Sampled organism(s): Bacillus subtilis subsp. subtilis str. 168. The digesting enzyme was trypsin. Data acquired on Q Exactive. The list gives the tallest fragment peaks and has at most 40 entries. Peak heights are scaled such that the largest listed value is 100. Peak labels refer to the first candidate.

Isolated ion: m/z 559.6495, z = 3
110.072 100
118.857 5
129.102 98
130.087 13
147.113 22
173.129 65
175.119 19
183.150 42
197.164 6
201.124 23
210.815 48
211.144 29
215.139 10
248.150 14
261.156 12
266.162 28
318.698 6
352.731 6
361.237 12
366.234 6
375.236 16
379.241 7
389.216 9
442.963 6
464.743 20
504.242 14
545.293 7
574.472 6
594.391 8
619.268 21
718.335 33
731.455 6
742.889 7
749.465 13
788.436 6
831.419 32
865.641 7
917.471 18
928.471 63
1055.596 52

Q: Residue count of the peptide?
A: 14 residues in total.

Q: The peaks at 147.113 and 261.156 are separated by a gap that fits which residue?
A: The spacing of 114.043 matches asparagine (N), whose residue mass is 114.043.

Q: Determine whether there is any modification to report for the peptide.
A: No reportable modification.

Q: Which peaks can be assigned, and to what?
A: y1 +K = 147.113; y2 +N = 261.156; y3 +Q = 389.216; y4 +D = 504.242; y5 +D = 619.268; y6 +V = 718.335; y7 +L = 831.419; y8 +P = 928.471; y8 2+ = 464.743; b2 +HK = 266.162; b3 +I = 379.241; b5 2+ +EK = 318.698; b6 +L = 749.465; b6 2+ = 375.236; y1-H2O = 129.102; y1-NH3 = 130.087; b2-H2O = 248.150; b3-H2O = 361.237; b6-H2O = 731.455; b6-H2O 2+ = 366.234; internal-LP-CO = 183.150; internal-LP = 211.144; H immonium = 110.072

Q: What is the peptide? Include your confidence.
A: HKIEKLPLVDDQNK (prob. 99%)